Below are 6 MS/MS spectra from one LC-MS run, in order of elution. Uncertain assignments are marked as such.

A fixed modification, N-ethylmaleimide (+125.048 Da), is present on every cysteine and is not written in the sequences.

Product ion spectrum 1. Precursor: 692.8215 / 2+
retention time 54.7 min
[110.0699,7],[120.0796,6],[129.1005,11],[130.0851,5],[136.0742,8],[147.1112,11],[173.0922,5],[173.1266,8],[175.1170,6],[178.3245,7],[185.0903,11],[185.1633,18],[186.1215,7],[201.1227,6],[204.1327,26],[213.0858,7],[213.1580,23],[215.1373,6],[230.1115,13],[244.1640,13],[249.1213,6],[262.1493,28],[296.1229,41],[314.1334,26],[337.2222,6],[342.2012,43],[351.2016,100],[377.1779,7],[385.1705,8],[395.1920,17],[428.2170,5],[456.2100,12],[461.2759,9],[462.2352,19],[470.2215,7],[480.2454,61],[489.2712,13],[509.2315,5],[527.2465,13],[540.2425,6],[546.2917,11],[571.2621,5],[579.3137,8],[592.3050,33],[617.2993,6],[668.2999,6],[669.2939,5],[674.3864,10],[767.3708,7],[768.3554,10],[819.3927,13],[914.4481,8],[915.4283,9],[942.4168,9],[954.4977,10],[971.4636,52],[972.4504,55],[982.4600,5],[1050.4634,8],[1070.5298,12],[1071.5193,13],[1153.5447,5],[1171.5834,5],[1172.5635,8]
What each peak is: y8+ 972.45; b3-H2O+ 296.12; y2+ 262.15; b3+ 314.13; b4-H2O+ 395.19; y9-H2O++ 527.25; y9+ 1071.52; a2+ 185.09; y6+ 768.36; y7+ 915.43; Imm-Y 136.07; y10+ 1172.56; b2+ 213.09; y3+ 377.18; b5+ 470.22; b6+ 617.30; y4+ 540.24; Imm-F 120.08; y1+ 175.12; y5+ 669.29
Best match: DPTVGFVEYN[+0.9840]SR
Match probability: 98%
Close rivals: nothing close
Molecular formula: C61H89N15O22 | Order not shown by the fragments: D1-P2

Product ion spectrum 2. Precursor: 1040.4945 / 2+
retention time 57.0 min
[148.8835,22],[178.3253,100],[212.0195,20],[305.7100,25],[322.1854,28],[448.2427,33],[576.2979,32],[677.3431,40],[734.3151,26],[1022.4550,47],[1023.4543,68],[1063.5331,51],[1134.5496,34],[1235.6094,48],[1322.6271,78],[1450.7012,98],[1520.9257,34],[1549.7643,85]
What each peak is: y14+ 1450.70; y15+ 1549.76; y13+ 1322.63; y10+ 1063.53; y12+ 1235.61; y6+ 677.34; y11+ 1134.55; y4+ 448.24; y5+ 576.30
Best match: EMAAQVQSTASDLATQAQ[+0.9840]TK
Match probability: 80%
Close rivals: EMAAQVQSTASDLATQ[+0.9840]AQTK [5%]
These differ only in where the modification sits.

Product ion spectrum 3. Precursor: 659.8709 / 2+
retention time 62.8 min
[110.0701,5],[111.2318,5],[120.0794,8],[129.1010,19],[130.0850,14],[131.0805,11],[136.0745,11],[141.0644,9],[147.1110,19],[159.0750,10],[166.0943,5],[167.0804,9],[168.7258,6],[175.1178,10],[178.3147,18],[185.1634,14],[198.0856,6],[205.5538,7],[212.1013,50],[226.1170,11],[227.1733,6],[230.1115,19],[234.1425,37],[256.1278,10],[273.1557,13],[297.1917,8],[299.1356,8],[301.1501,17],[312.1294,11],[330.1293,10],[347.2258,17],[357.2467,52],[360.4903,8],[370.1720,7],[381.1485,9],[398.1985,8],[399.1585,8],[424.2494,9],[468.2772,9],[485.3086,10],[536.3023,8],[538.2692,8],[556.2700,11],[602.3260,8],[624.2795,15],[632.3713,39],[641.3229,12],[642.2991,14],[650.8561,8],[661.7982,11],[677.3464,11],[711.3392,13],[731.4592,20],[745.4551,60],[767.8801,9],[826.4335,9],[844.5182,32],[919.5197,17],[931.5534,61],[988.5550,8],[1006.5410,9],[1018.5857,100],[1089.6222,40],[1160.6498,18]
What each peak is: y9+ 1018.59; y8+ 931.55; y6+ 745.46; y3+ 357.25; b3-H2O+ 212.10; y10+ 1089.62; y5+ 632.37; y7+ 844.52; b3+ 230.11; y1+ 147.11; y1-H2O+ 129.10; y11+ 1160.65; b4+ 301.15; y1-NH3+ 130.09; a4+ 273.16; a2+ 131.08; b7-H2O+ 556.27; int(QP) 226.12; b2+ 159.08; y4+ 485.31; b2-H2O+ 141.06; y4-NH3+ 468.28; p-H2O++ 650.86; Imm-F 120.08; b5-H2O+ 370.17
Best match: ASAASSVLFQPIK
Match probability: 99%
Close rivals: nothing close
Molecular formula: C60H99N15O18 | Specificity: one end was not made by the enzyme | Order not shown by the fragments: A1-S2, P11-I12

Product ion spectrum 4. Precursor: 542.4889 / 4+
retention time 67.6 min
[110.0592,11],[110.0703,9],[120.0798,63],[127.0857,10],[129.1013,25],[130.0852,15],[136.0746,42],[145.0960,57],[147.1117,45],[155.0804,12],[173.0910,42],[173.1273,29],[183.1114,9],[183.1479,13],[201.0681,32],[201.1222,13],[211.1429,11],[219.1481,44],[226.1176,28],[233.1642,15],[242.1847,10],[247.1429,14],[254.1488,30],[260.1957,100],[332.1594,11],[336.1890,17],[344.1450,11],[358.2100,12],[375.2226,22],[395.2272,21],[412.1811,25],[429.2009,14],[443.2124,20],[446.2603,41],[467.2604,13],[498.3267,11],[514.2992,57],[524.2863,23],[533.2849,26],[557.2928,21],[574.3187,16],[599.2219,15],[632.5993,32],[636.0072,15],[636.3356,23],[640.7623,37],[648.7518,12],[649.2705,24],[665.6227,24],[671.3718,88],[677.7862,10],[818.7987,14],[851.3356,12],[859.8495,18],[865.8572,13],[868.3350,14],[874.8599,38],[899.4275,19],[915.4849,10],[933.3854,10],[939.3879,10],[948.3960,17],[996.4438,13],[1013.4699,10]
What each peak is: -
Best match: unidentified

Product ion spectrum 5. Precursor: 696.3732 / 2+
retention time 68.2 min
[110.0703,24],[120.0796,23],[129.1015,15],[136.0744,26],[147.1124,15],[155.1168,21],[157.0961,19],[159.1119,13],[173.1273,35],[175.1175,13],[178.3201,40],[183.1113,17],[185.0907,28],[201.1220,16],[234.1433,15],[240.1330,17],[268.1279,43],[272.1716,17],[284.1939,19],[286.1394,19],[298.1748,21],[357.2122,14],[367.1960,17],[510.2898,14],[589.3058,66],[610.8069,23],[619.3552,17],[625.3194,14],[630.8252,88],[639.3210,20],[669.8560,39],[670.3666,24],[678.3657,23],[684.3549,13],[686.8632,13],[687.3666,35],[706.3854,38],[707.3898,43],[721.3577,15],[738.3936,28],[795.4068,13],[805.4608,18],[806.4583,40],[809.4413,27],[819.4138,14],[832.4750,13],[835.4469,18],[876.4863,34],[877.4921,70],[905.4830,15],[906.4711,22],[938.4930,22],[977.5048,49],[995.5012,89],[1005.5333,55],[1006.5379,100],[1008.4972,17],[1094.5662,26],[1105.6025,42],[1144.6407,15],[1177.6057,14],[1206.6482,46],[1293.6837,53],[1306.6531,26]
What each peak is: y9+ 995.50; y12-H2O++ 630.83; y11++ 589.31; int(VGE-H2O) 268.13; p-H2O++ 687.37; y6+ 738.39; y7+ 809.44; Imm-Y 136.07; y10+ 1094.57; b3+ 298.17; int(VGE) 286.14; int(T[-18.0106]VG) 240.13; y1+ 147.11; y2+ 234.14; y1-H2O+ 129.10; y5+ 625.32; y4+ 510.29; y11+ 1177.61
Best match: ITT[-18.0106]VGEAIDYISK
Match probability: 85%
Close rivals: nothing close
Molecular formula: C63H102N14O21 | Order not shown by the fragments: I1-T2, G5-E6, Y10-I11

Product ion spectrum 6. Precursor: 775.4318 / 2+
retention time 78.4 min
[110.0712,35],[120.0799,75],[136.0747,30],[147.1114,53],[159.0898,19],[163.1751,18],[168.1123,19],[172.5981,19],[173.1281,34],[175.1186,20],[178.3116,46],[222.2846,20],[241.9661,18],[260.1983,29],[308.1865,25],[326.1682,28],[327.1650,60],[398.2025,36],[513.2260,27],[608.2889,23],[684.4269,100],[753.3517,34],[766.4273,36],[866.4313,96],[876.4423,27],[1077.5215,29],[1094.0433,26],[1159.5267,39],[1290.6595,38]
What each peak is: y6+ 684.43; b8+ 866.43; y1+ 147.11; b12+ 1290.66; p-H2O++ 766.43; Imm-H 110.07; b7+ 753.35; y2+ 260.20; int(PLD) 326.17
Best match: AQSDHTLIPLDVIK
Match probability: 55%
Close rivals: nothing close

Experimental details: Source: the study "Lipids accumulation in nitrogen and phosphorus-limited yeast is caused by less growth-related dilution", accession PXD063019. The study's record names Yarrowia lipolytica and Rhodotorula toruloides. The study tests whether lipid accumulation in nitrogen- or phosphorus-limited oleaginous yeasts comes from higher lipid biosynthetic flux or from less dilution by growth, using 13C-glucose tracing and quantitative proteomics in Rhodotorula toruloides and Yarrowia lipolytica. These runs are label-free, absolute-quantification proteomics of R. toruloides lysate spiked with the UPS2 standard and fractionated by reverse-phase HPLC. Sample conditions: strain: IFO0880; material: cells; method: label-free data-dependent acquisition, Orbitrap Fusion Lumos. The proteins were cleaved with trypsin. Ions fragmented via HCD.